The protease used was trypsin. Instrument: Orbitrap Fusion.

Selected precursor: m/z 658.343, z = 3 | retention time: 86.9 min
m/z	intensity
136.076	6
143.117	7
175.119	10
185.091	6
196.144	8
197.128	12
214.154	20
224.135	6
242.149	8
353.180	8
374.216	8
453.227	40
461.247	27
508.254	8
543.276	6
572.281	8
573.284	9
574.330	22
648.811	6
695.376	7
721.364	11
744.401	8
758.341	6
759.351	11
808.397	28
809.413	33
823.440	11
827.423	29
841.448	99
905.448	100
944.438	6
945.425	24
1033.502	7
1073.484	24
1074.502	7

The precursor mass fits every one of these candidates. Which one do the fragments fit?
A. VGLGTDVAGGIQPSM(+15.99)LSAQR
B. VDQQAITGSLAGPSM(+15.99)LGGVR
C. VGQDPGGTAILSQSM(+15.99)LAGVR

(A)

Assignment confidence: 0.99
Fragment ions:
175.119: y(1)
185.091: internal-PS
214.154: internal-IQ-CO
242.149: internal-IQ
374.216: y(3)
453.227: y(8)++
461.247: y(4)
508.254: y(9)-H2O++
543.276: b(6)
574.330: y(5)
695.376: b(8)-H2O
721.364: y(6)
744.401: y(7)-CH4SO
808.397: y(7)
809.413: b(10)-H2O
827.423: b(10)
841.448: y(8)-CH4SO
905.448: y(8)
1033.502: y(9)